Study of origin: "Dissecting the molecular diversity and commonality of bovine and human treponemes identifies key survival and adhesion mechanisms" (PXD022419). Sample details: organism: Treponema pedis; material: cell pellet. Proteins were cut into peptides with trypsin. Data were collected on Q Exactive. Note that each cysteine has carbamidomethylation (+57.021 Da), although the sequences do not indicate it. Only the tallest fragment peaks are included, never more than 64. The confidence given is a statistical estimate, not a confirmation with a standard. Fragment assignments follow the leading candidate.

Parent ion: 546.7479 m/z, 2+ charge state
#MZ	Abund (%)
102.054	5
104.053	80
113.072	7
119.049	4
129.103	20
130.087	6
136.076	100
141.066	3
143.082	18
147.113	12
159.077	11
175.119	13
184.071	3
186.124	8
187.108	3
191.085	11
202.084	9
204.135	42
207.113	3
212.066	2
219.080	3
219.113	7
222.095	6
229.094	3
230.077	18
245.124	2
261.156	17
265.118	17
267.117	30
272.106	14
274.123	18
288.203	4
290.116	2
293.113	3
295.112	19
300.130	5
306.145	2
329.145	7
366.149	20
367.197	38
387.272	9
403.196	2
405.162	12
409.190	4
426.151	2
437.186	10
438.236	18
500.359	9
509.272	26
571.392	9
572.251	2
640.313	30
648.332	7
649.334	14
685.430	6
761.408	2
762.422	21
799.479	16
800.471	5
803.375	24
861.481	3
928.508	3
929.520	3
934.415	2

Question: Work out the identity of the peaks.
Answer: 147.113 is y1 | 204.135 is y2 | 367.197 is y3 | 438.236 is y4 | 509.272 is y5 | 640.313 is y6 | 803.375 is y7 | 934.415 is y8 | 159.077 is b2 | 290.116 is b3 | 129.103 is y1-H2O | 130.087 is y1-NH3 | 186.124 is y2-H2O | 187.108 is y2-NH3 | 141.066 is b2-H2O | 272.106 is b3-H2O | 143.082 is int. AA | 191.085 is int. SM-CO | 219.080 is int. SM | 267.117 is int. MY-CO | 274.123 is int. MAA | 295.112 is int. MY | 306.145 is int. AAY | 366.149 is int. YMA | 426.151 is int. MYM | 437.186 is int. YMAA | 104.053 is immonium M | 136.076 is immonium Y

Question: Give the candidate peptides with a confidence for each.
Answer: ASMYMAAYGK, 99%
Apparently also in the isolation window: YENNAIVLR, 2+, precursor 546.30. Ions: 175.119 is y1 | 288.203 is y2 | 293.113 is b2 | 387.272 is y3 | 500.359 is y4 | 571.392 is y5 | 799.479 is y7